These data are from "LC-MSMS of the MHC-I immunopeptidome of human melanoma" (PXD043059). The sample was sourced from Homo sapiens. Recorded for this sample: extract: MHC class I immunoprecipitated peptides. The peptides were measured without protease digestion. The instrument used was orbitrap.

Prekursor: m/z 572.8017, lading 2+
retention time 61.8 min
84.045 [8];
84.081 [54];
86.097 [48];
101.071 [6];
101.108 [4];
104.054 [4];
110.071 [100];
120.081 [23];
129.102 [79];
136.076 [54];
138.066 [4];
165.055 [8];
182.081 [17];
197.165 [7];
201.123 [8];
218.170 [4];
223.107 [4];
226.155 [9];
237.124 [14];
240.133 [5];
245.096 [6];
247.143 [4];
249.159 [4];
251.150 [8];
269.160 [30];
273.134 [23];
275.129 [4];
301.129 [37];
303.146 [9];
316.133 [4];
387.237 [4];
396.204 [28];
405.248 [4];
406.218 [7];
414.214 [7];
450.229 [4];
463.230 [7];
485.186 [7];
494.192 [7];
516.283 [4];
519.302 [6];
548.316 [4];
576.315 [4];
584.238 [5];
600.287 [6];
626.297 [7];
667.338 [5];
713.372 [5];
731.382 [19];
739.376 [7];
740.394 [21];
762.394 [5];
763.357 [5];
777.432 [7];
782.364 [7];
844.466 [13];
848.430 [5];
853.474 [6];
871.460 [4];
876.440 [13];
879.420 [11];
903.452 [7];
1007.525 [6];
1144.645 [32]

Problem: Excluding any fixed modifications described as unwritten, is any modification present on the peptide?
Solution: The answer is no.

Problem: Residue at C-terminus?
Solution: L/I, leucine or isoleucine.

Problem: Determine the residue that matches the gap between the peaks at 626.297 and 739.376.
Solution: Subtraction gives 113.079, which matches the residue mass of leucine or isoleucine (L/I) (113.084).

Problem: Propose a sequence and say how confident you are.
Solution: HYLPDLHHL
Confidence: 0.99

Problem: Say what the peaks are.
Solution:
269.16  y2 +HL
406.22  y3 +H
519.30  y4 +L
731.38  y6 +PD
844.47  y7 +L
1007.53  y8 +Y
301.13  b2 +HY
414.21  b3 +L
626.30  b5 +PD
739.38  b6 +L
876.44  b7 +H
251.15  y2-H2O
713.37  y6-H2O
396.20  b3-H2O
273.13  a2
463.23  internal PDLH
600.29  internal PDLHH
86.10  Imm-L/I
110.07  Imm-H
136.08  Imm-Y

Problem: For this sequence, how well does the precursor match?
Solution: Calc. m/z 572.7985, error +5.5 ppm.

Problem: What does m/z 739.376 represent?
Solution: The ion b6 accounts for m/z 739.376: the first 6 residues (HYLPDL), charge 1+.